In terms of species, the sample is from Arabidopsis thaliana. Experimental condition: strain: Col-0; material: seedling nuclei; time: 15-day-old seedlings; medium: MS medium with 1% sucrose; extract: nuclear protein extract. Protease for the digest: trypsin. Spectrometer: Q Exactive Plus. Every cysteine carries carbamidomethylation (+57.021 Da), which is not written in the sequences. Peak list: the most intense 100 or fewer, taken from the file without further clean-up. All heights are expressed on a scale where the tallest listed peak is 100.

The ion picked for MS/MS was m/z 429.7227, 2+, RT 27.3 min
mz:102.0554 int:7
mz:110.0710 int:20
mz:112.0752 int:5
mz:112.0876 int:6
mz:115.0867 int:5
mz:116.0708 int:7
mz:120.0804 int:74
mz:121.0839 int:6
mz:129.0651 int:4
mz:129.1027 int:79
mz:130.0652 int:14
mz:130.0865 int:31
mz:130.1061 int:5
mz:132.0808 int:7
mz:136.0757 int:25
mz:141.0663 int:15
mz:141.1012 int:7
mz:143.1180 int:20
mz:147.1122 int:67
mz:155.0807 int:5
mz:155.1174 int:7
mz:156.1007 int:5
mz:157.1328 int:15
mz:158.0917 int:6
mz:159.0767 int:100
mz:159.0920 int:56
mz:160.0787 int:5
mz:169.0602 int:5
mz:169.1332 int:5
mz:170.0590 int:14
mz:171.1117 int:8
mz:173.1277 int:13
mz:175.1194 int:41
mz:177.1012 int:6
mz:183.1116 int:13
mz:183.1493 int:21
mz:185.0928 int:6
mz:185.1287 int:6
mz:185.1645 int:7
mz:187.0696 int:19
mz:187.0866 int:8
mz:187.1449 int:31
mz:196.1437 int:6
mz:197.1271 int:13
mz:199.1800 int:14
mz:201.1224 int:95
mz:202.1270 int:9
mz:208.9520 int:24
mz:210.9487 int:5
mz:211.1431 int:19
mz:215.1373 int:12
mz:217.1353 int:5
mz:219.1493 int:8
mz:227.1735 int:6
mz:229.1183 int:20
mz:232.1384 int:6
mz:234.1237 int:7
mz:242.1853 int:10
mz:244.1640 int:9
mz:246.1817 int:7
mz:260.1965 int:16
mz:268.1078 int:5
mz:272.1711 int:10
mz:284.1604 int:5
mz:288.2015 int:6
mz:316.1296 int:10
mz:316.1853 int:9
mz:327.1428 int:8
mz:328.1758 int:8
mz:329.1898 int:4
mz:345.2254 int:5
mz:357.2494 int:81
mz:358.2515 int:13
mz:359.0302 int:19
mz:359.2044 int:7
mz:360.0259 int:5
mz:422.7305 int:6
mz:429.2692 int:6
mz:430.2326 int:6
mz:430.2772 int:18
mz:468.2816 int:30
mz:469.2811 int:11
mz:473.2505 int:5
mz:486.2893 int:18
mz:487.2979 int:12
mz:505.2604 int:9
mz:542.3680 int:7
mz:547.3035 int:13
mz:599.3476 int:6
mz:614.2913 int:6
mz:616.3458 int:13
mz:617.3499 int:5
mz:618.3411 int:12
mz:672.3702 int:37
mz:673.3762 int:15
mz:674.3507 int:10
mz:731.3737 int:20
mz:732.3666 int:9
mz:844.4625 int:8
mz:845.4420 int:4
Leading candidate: DAWEPLK [0.95]
Monoisotopic mass: 857.4283 Da | Matched intensity: 39% | Bonds covered: 5 of 6 | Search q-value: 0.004 | Observed mass: 857.431 Da
Marked peaks: 147.1122: y1; 260.1965: y2; 357.2494: y3; 486.2893: y4; 672.3702: y5; 187.0696: b2; 129.1027: y1-H2O; 130.0865: y1-NH3; 242.1853: y2-H2O; 468.2816: y4-H2O; 328.1758: y5-NH3++; 169.0602: b2-H2O; 159.0767: a2; 102.0554: E immonium; 159.0920: W immonium; 130.1061: y1-H2O isotope; 160.0787: a2 isotope; 358.2515: y3 isotope; 469.2811: y4-H2O isotope; 673.3762: y5 isotope